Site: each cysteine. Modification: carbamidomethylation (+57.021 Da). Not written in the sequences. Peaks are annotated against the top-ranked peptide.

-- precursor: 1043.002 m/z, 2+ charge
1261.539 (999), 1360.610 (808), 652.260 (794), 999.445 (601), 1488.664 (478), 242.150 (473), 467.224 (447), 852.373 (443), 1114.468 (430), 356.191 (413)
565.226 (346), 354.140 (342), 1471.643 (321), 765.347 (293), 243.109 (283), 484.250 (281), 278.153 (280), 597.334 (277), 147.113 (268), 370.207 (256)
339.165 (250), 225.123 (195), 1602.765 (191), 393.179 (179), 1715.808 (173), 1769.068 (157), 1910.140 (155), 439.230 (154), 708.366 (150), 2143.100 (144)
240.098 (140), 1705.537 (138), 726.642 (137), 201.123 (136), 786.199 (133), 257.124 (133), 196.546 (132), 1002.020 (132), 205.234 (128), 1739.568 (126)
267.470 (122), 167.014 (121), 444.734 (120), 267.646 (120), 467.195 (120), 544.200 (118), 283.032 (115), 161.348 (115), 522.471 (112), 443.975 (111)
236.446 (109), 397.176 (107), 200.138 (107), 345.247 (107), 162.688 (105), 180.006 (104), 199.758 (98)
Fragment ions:
mz,ion
147.113,y1
201.123,internal-SL
225.123,b2-17
242.150,b2
243.109,internal-QN
257.124,internal-QQ
278.153,y2
356.191,internal-QNL
370.207,b3
393.179,y3
467.224,b4-17
484.250,b4
565.226,y5
597.334,b5
652.260,y6
708.366,b6-17
765.347,y7
852.373,y8
999.445,y9
1114.468,y10
1261.539,y11
1360.610,y12
1471.643,y13-17
1488.664,y13
Peptide call: IQQNLQVFDFSLSGDDMK
Confidence: firm
Modifications: none
Matched intensity: 67%
Backbone bonds with an ion: 15 of 17
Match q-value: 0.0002
Protein match: alcohol dehydrogenase (NADP(+)) (akr1a1a, A0A671VS04)
Residues: 269-286
Species: Sparus aurata
Order not fixed by the main ion series: I1-Q2, G14-D15

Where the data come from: The specimen is from Sparus aurata. Peptides were produced with trypsin as the protease. Data acquired on Q Exactive.